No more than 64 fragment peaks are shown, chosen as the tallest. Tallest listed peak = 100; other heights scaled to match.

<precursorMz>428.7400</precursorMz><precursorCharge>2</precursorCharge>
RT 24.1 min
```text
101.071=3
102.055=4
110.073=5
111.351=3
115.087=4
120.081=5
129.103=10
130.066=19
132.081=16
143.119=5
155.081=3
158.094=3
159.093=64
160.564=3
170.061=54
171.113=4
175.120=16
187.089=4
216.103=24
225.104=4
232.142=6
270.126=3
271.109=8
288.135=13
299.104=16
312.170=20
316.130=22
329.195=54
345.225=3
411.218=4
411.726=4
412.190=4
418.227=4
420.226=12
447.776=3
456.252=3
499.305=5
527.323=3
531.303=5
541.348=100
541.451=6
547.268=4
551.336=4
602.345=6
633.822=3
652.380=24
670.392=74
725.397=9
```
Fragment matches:
y1	175.120
y2	232.142
y3	329.195
y5	541.348
y6	670.392
b2	316.130
y1-NH3	158.094
y3-NH3	312.170
y6-H2O	652.380
a2	288.135
p-NH3++	420.226
int PG	155.081
imm. E	102.055
imm. W	159.093
Hits: {"WELVPGR": 0.99}
PTMs: none; Calculated mass: 855.4603 Da; Precursor mass error: +6.0 ppm; Matched intensity: 61%; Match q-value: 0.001; Peptide ends: one end was not made by the enzyme; Residues the ladder does not order: L3-V4

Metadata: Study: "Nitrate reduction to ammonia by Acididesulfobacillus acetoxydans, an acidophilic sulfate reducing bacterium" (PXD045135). Organism(s): Acididesulfobacillus acetoxydans. Digestion was done with trypsin. Mass spectrometer Orbitrap Exploris 480, fragmentation HCD.